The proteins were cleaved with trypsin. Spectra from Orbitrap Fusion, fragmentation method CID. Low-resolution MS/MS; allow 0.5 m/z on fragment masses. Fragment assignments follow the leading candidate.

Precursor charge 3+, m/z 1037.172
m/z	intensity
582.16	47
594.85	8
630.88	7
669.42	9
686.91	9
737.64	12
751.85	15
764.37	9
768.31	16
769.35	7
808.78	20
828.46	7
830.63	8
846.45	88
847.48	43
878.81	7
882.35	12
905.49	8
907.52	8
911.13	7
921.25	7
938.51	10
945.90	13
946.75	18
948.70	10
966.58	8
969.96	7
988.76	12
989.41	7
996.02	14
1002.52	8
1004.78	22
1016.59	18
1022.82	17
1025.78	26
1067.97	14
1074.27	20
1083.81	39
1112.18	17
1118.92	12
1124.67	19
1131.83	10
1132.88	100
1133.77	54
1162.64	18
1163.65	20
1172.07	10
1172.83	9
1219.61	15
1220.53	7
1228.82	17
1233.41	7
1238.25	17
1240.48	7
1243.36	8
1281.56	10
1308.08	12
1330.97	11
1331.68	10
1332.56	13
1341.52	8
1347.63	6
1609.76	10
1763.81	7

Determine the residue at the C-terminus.
Arginine, symbol R.

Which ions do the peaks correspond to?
{"846.45": "y8", "1219.61": "y11", "1347.63": "y12", "669.42": "b3", "768.31": "b4", "905.49": "b5", "1162.64": "b7", "582.16": "b7++", "686.91": "b9++", "882.35": "b12++", "945.90": "b13++", "1132.88": "b16++", "1331.68": "b20++", "828.46": "y8-H2O", "1016.59": "b6-NH3", "1074.27": "b15-H2O++", "1228.82": "b18-H2O++", "769.35": "b4 13C", "847.48": "y8 13C", "1220.53": "y11 13C"}

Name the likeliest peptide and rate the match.
[TMT6plex]-YYLVHQEPLENFQC[Carbamidomethyl]NVPLGMESGR
P(correct): 0.99
Runners-up: none close

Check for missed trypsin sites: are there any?
No.